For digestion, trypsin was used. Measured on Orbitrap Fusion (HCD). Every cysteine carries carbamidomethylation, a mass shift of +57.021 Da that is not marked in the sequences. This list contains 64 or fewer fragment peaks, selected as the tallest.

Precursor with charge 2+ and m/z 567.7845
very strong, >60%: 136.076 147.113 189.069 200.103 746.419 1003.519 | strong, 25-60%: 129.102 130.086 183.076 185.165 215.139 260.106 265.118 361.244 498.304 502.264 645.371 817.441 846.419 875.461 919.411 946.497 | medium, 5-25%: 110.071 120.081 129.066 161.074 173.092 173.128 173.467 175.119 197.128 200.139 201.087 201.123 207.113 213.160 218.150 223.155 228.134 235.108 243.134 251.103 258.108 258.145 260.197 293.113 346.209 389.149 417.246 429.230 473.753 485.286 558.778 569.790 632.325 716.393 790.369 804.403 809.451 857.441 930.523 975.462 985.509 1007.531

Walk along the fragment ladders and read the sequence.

From precursor m/z 567.7845 and charge 2+, the neutral mass comes to 1133.554 Da.

y ladder, read from the C-terminal end, beginning with water plus a proton (19.018):
y1 147.113: +128.095 = K
y2 260.197: +113.084 = L/I
y3 361.244: +101.047 = T
y4 498.304: +137.060 = H
y5 645.371: +147.067 = F
y6 746.419: +101.048 = T
y7 875.461: +129.042 = E
y8 946.497: +71.036 = A
y9 1003.519: +57.022 = G
The gap from the last y ion to the whole peptide (MH+) is 131.04, which corresponds to M

Start at 1.007 (a proton) and follow the b series from the N-terminus:
b2 189.069: +188.062 = a gap consistent with G + M, or S + T
b3 260.106: +71.037 = A
b4 389.149: +129.043 = E

The matched sequence, MGAETFHTLK, has a theoretical mass of 1133.554 Da. The ladders do not distinguish L from I.

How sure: 99%
Marked peaks: y1 = 147.11 | y2 = 260.20 | y3 = 361.24 | y4 = 498.30 | y5 = 645.37 | y6 = 746.42 | y7 = 875.46 | y8 = 946.50 | y8^2+ = 473.75 | y9 = 1003.52 | y9^2+ = 502.26 | b2 = 189.07 | b3 = 260.11 | b4 = 389.15 | y1-H2O = 129.10 | y1-NH3 = 130.09 | y7-H2O^2+ = 429.23 | y9-H2O = 985.51 | a2 = 161.07 | precursor-H2O^2+ = 558.78 | GA internal = 129.07 | AE-CO internal = 173.09 | AE-H2O internal = 183.08 | TL-H2O internal = 197.13 | AE internal = 201.09 | TL internal = 215.14 | GAE internal = 258.11 | H immonium = 110.07 | F immonium = 120.08